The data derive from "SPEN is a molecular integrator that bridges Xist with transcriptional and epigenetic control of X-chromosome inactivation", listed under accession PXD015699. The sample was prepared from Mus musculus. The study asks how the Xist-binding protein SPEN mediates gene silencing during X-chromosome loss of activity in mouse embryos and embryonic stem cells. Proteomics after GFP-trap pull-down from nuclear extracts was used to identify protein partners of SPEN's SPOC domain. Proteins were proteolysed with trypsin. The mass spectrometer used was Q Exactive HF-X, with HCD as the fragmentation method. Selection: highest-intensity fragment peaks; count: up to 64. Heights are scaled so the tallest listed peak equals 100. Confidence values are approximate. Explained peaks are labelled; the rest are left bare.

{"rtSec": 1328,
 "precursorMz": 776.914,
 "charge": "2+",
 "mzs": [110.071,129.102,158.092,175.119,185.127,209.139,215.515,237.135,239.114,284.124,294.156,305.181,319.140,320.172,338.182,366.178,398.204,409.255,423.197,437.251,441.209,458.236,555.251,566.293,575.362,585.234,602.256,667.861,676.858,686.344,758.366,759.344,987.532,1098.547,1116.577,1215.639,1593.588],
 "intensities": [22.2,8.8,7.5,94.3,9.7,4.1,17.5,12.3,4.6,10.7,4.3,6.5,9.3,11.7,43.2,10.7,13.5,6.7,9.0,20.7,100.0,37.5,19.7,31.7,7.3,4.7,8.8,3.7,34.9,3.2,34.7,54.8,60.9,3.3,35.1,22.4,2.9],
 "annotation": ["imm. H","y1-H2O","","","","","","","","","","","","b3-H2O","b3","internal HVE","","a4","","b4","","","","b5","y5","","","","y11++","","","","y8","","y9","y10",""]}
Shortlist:
1. VTHVEPWEKGSRK (90%)
PTMs: none
Chemical formula: C69H109N21O20
Calculated monoisotopic mass: 1551.8158 Da
Explained intensity: 40%
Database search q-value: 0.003
Source protein: Pre-mRNA-splicing factor 38B (Prpf38b, Q80SY5)
Protein positions: 94-106
Taxon: Mus musculus
Precursor neutral mass: 1551.813 Da
Residues the ladder does not order: V1-T2, P6-E8, K9-K13